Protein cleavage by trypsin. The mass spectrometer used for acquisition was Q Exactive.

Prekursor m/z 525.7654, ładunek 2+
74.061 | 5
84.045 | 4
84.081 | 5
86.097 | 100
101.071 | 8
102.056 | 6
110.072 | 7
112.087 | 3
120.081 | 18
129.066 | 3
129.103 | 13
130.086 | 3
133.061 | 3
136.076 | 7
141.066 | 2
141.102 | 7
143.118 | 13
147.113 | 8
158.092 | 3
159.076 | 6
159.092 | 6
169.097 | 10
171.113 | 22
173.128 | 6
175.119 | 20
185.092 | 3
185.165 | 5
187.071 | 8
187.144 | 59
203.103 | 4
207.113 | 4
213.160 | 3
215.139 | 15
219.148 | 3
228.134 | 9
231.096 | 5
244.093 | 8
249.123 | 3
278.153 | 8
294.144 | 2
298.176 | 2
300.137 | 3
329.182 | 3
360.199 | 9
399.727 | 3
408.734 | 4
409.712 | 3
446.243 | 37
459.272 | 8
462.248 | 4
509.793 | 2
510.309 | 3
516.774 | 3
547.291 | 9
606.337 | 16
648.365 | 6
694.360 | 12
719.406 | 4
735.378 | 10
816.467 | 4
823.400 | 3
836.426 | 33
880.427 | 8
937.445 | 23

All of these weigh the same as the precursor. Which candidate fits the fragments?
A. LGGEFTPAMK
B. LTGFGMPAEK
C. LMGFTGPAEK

The answer is A, LGGEFTPAMK. b and y ions matched: 10 for A, 3 for B and 2 for C.

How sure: 0.90
Fragment ions: 74.061 -> immonium T, 84.045 -> immonium E-H2O, 84.081 -> immonium K-NH3, 86.097 -> immonium L/I, 102.056 -> immonium E, 120.081 -> immonium F, 129.103 -> y(1)-H2O, 130.086 -> y(1)-NH3, 141.102 -> internal PA-CO, 143.118 -> a(2), 147.113 -> y(1), 159.076 -> internal GE-CO, 169.097 -> internal PA, 171.113 -> b(2), 187.071 -> internal GE, 228.134 -> b(3), 244.093 -> internal GGE, 249.123 -> internal FT, 278.153 -> y(2), 300.137 -> internal PAM, 446.243 -> y(4), 547.291 -> y(5), 694.360 -> y(6), 823.400 -> y(7), 880.427 -> y(8), 937.445 -> y(9)